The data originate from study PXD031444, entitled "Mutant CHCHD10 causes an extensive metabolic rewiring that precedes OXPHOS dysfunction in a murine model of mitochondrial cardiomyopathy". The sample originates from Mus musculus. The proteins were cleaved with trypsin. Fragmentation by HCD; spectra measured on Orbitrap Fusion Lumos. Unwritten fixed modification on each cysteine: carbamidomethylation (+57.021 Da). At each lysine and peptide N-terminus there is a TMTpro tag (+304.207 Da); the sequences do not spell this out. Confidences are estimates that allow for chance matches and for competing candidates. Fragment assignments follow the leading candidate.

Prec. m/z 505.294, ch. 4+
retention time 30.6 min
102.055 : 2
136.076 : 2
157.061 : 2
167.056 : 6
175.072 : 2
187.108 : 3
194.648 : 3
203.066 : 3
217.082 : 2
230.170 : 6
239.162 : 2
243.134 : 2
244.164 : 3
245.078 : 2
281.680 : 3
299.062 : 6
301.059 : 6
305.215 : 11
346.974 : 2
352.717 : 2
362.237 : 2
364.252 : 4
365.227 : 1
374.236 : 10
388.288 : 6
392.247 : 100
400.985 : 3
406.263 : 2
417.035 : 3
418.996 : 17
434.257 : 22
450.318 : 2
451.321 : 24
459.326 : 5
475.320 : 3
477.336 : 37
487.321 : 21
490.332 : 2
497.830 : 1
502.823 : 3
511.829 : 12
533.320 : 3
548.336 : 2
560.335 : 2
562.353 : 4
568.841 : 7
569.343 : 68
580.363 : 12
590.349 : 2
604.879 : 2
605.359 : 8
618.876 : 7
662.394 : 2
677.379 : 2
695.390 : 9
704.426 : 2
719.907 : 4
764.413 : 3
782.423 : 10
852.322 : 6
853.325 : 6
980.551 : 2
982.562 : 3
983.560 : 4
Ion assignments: 451.321 is y1+ +K, 580.363 is y2+ +E, 695.390 is y3+ +D, 782.423 is y4+ +S, 434.257 is b1+ +E, 590.349 is b3+ +VG, 511.829 is b4++ +K, 569.343 is b5++ +D, 618.876 is b6++ +V, 662.394 is b7++ +S, 719.907 is b8++ +D, 281.680 is y2-H2O++, 677.379 is y3-H2O+, 764.413 is y4-H2O+, 502.823 is b4-H2O++, 560.335 is b5-H2O++, 406.263 is a1+, 562.353 is a3+, 605.359 is internal GKD, 704.426 is internal VGKD, 102.055 is imm(E), 305.215 is tag ion
Peptide call: EVGKDVSDEK
Est. probability: 99%
Also possible: none
Molecular formula: C69[13C]21H151N15[15N]6O29; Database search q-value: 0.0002; Organism: Mus musculus; Precursor neutral mass: 2017.147 Da